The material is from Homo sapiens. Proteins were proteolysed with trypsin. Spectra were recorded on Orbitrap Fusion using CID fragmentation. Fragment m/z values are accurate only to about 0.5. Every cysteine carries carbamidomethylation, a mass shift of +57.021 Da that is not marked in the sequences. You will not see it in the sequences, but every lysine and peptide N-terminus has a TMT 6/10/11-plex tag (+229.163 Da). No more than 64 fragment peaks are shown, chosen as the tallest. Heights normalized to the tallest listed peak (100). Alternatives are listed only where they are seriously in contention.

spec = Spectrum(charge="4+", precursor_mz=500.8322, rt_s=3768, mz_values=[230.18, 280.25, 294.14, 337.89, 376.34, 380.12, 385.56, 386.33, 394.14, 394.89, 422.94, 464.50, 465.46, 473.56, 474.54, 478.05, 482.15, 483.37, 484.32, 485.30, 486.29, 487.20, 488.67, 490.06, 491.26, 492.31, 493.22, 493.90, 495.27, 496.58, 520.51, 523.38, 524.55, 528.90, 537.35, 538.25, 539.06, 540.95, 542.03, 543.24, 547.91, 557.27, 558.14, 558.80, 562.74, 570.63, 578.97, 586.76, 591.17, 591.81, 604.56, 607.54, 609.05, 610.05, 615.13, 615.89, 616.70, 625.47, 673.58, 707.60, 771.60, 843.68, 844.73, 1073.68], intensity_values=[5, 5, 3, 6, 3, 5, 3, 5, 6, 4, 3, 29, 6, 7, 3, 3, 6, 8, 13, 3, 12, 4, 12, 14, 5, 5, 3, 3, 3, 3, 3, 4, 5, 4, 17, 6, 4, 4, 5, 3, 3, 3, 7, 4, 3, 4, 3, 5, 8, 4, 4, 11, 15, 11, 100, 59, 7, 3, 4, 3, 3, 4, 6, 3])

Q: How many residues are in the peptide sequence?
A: 10 residues.

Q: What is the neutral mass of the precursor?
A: 1999.300 Da, found by subtracting 1.00728 from the m/z and multiplying the difference by 4.

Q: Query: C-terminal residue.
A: Residue: lysine (K).

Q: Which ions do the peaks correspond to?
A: 376.34 y1, 578.97 y6 2+, 607.54 y7 2+, 707.60 y9 2+, 1073.68 b6, 537.35 b6 2+, 464.50 y4 2+ or b5-H2O 2+

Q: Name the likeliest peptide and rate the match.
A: KSLGTQPPKK - high

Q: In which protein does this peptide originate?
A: Nucleolar and coiled-body phosphoprotein 1 (NOLC1, Q14978), residues 302 to 311.

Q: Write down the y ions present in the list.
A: y1, y6, y7 and y9.

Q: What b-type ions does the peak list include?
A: b6.

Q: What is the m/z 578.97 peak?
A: At m/z 578.97 the ion is y6 2+, which denotes the last 6 residues (TQPPKK), charge 2+.